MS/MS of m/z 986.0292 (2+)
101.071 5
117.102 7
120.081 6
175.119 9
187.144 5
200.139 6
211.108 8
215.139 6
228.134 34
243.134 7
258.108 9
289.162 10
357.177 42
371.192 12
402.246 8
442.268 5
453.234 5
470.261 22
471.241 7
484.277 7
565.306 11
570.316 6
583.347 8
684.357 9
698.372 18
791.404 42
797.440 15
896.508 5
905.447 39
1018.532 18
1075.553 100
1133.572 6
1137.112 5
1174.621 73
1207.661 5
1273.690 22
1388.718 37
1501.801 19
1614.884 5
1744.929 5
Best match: VQELLDVVGLNPEYINR [0.99]
Modifications: none
Molecular formula: C88H143N23O28
Share of listed intensity explained: 92%
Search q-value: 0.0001
Fragment matches:
  1075.55 y_9
  1174.62 y_10
  357.18 b_3
  791.40 y_6
  905.45 y_7
  1388.72 y_12
  228.13 b_2
  470.26 b_4
  1273.69 y_11
  1501.80 y_13
  698.37 b_6
  1018.53 y_8
  797.44 b_7
  371.19 int. QEL
  565.31 y_4
  289.16 y_2
  175.12 y_1
  258.11 int. QE
  583.35 b_5
  402.25 y_3
  211.11 b_2-NH3
  471.24 int. ELLD
  484.28 int. QELL
  243.13 int. EL
  200.14 a_2
  215.14 int. EL-CO
  101.07 imm Q
  453.23 b_4-NH3
  442.27 a_4
  1614.88 y_14
  896.51 b_8

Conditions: The sample was digested using trypsin. The fragmentation method was HCD, and the measurements were made on Orbitrap Exploris 480.